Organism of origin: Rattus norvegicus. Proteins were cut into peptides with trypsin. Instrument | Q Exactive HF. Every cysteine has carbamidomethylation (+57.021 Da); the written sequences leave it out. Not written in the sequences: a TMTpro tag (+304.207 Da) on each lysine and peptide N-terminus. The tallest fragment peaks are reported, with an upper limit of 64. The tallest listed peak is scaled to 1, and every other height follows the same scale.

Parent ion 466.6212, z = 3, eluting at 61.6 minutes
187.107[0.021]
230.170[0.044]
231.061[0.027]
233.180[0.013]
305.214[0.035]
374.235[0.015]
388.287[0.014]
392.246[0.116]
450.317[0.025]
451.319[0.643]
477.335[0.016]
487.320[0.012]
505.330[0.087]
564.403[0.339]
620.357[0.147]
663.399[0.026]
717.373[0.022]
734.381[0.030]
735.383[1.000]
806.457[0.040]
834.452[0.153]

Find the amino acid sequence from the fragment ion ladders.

The precursor appears at m/z 466.6212 with charge 3+; its neutral mass is 1396.842 Da.

In the b series, reading runs from the N-terminus and begins at a proton (1.007):
b1 392.246: +391.239 = S with the terminal +304.21
b2 505.330: +113.084 = L/I
b3 620.357: +115.027 = D
b4 735.383: +115.026 = D
b5 834.452: +99.069 = V
Difference between MH+ less water and the last b ion: 545.39 = possibly K(+304.21) + L/I

From these steps alone: SLDDV[545.39]. Mass does not tell L from I, so L stands for either.

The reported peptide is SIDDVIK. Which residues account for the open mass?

Gap 545.39 -> IK[TMTpro] (545.386)
Calculated mass 1396.842 Da; observed 1396.842 Da.

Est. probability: 98%
Assigned peaks:
m/z 231.06: internal DD
m/z 305.21: whole tag
m/z 392.25: b1
m/z 451.32: y1
m/z 477.34: a2
m/z 487.32: b2-H2O
m/z 505.33: b2
m/z 564.40: y2
m/z 620.36: b3
m/z 717.37: b4-H2O
m/z 735.38: b4
m/z 806.46: a5
m/z 834.45: b5